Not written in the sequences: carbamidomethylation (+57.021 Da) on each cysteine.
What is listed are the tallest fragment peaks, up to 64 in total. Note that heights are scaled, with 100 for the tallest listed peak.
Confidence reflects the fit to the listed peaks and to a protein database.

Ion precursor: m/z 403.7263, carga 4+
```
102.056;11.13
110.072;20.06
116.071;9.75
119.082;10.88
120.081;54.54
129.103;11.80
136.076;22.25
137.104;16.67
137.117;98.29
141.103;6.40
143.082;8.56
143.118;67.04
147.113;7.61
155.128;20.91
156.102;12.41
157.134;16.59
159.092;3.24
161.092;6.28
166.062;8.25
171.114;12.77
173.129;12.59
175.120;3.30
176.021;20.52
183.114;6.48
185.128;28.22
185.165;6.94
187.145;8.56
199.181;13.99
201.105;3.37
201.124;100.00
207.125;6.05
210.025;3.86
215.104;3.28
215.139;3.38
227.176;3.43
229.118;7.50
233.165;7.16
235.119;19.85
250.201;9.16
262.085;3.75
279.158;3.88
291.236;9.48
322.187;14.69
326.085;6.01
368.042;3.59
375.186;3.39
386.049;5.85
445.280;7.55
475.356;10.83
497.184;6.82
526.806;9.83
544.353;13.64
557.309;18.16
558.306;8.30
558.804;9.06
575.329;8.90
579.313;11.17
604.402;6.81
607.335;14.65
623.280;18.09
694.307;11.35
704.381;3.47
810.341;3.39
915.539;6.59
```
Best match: AVDIPHM(+15.99)DIEALK(+8.01)K(+8.01)
P(correct): 0.80
Runners-up: something else (confidence 0.20)
Observed mass: 1610.876 Da
Annotated peaks: 102.056 -> immonium E | 110.072 -> immonium H | 137.117 -> y1-H2O+ | 143.118 -> a2+ | 155.128 -> y1+ | 171.114 -> b2+ | 291.236 -> y2+ | 475.356 -> y4+ | 526.806 -> y9-CH4SO++ | 558.804 -> y9++ | 604.402 -> y5+ | 607.335 -> y10++

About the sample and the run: Digested with trypsin. Instrument = Q Exactive; fragmentation = HCD.